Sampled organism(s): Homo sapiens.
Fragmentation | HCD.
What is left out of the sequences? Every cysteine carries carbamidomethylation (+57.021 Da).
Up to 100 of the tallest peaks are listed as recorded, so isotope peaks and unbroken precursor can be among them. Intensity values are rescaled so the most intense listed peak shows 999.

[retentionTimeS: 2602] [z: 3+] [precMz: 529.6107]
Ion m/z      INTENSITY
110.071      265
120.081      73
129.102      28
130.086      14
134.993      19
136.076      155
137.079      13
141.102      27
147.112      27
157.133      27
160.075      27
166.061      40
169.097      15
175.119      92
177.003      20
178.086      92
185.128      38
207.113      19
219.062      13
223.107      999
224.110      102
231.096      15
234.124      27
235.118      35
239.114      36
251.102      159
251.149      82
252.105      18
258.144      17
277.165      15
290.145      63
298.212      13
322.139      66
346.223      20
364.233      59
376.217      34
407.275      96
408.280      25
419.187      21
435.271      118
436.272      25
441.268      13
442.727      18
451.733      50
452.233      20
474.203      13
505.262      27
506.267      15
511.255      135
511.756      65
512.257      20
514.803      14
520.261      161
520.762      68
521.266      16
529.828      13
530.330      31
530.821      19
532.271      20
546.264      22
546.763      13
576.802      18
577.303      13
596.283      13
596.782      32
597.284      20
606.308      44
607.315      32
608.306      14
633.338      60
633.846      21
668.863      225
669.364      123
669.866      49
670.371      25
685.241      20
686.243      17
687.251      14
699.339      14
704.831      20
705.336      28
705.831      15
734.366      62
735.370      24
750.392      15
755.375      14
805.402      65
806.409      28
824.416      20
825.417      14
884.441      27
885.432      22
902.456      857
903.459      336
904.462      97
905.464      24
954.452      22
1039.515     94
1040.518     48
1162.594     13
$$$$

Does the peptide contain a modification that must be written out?
No, none to report.

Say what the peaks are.
m/z 175.119: y1
m/z 290.145: y2
m/z 419.187: y3
m/z 532.271: y4
m/z 734.366: y6
m/z 805.402: y7
m/z 902.456: y8
m/z 451.733: y8^2
m/z 1039.515: y9
m/z 520.261: y9^2
m/z 576.802: y10^2
m/z 668.863: y12^2
m/z 750.392: y13^2
m/z 251.102: b2
m/z 322.139: b3
m/z 884.441: y8-H2O
m/z 885.432: y8-NH3
m/z 442.727: y8-H2O^2
m/z 511.255: y9-H2O^2
m/z 223.107: a2
m/z 141.102: internal PA-CO
m/z 157.133: internal AL-CO
m/z 169.097: internal PA
m/z 185.128: internal AL
m/z 235.118: internal HP
m/z 251.149: internal IH
m/z 298.212: internal ALI
m/z 364.233: internal LIH
m/z 435.271: internal ALIH
m/z 110.071: H immonium
m/z 136.076: Y immonium
m/z 137.079: Y immonium 13C
m/z 224.110: a2 13C
m/z 252.105: b2 13C
m/z 436.272: internal ALIH 13C
m/z 452.233: y8^2 13C
m/z 511.756: y9-H2O^2 13C
m/z 512.257: y9-H2O^2 13C2
m/z 520.762: y9^2 13C
m/z 521.266: y9^2 13C2
m/z 577.303: y10^2 13C
m/z 669.364: y12^2 13C
m/z 669.866: y12^2 13C2
m/z 670.371: y12^2 13C3
m/z 735.370: y6 13C
m/z 806.409: y7 13C
m/z 903.459: y8 13C
m/z 904.462: y8 13C2
m/z 905.464: y8 13C3
m/z 1040.518: y9 13C

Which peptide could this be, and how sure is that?
1. SYALIHPATTLEDR (confidence 99%)

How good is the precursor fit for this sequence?
Theoretical m/z 529.6106; mass error +0.2 ppm.